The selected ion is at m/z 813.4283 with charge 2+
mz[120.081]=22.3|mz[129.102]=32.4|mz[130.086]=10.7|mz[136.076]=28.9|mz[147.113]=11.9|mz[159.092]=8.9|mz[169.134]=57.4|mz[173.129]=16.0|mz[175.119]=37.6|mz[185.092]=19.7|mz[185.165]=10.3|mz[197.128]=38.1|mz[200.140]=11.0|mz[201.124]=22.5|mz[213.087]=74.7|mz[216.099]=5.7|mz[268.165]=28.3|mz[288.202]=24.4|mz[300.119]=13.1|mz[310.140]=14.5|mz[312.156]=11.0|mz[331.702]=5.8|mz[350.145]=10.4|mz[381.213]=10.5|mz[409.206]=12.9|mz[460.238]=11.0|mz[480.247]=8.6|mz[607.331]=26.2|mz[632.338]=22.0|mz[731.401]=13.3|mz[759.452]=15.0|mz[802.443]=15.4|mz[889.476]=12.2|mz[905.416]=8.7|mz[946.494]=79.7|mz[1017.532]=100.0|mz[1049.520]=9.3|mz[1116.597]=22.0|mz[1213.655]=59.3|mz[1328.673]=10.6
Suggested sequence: LSPDPVAGSAVSQELR
Confidence: very strong
Elemental formula: C69H116N20O25
Calculated monoisotopic mass: 1624.8420 Da
Mass error: -0.0 ppm
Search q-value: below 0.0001
Species: Homo sapiens
Interpreted peaks: {"175.119": "y1", "288.202": "y2", "632.338": "y5", "731.401": "y6", "802.443": "y7", "889.476": "y8", "946.494": "y9", "1017.532": "y10", "1116.597": "y11", "1213.655": "y12", "607.331": "y12++", "1328.673": "y13", "201.124": "b2", "173.129": "a2", "169.134": "internal-PV-CO", "185.092": "internal-SP", "197.128": "internal-PV", "213.087": "internal-PD", "216.099": "internal-SQ", "268.165": "internal-PVA", "300.119": "internal-SPD", "310.140": "internal-PDP", "312.156": "internal-DPV", "409.206": "internal-PDPV", "480.247": "internal-PDPVA"}

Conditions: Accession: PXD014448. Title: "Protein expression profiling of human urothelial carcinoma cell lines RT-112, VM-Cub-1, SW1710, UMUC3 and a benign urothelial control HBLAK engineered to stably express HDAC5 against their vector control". The sample was obtained from Homo sapiens. Conditions of this sample: strain: UM-UC-3; material: cultured cells; genotype: empty vector control; health: urothelial carcinoma; medium: DMEM GlutaMAX with 10% fetal calf serum. Digestion: trypsin. Instrument: Q Exactive (fragmentation by HCD).